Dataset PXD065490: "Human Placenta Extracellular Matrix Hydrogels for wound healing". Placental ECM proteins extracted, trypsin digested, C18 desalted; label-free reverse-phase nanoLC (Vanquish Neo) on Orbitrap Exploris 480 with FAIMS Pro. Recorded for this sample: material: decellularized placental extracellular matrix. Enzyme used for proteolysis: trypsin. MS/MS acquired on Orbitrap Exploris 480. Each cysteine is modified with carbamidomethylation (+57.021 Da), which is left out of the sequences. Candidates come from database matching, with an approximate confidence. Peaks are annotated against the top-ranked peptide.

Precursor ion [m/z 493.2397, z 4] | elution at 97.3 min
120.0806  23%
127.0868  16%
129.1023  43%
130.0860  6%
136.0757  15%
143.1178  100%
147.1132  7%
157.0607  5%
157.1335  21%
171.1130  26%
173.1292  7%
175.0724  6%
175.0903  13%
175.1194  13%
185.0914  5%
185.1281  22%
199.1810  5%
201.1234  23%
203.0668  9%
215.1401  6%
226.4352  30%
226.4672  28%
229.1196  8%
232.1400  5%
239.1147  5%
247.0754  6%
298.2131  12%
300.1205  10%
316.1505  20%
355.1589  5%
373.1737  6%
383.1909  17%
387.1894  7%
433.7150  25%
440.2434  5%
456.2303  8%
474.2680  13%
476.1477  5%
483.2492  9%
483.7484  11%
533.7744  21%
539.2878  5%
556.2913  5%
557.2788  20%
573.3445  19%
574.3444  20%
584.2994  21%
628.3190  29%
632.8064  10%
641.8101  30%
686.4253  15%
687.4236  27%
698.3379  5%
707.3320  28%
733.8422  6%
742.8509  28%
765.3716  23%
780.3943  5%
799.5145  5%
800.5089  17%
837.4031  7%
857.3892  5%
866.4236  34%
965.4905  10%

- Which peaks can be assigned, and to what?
  175.1194	y1 +R
232.1400	y2 +G
456.2303	y4 +SH
557.2788	y5 +T
628.3190	y6 +A
765.3716	y7 +H
383.1909	y7 2+
866.4236	y8 +T
433.7150	y8 2+
965.4905	y9 +V
483.2492	y9 2+
533.7744	y10 2+ +T
584.2994	y11 2+ +T
641.8101	y12 2+ +D
742.8509	y14 2+ +AM
171.1130	b2 +GL
373.1737	b4 +SD
707.3320	b14 2+
632.8064	y12-H2O 2+
733.8422	y14-H2O 2+
355.1589	b4-H2O
539.2878	b6-H2O
698.3379	b14-H2O 2+
143.1178	a2
157.1335	internal IA-CO
173.1292	internal LS-CO
175.0724	internal SD-CO
185.1281	internal IA
201.1234	internal LS
203.0668	internal SD
229.1196	internal DI
239.1147	internal TH
247.0754	internal MD
316.1505	internal LSD
387.1894	internal SDIA
483.7484	y9 2+ iso1

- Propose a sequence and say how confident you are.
  GLSDIAMDTTVTHATSHGR (prob. 0.99)

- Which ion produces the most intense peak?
  Peak m/z 143.1178 -> a2: the first 2 residues (GL), charge 1+, minus CO.

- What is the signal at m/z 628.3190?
  The identity of the m/z 628.3190 peak is y6: the last 6 residues (ATSHGR), charge 1+.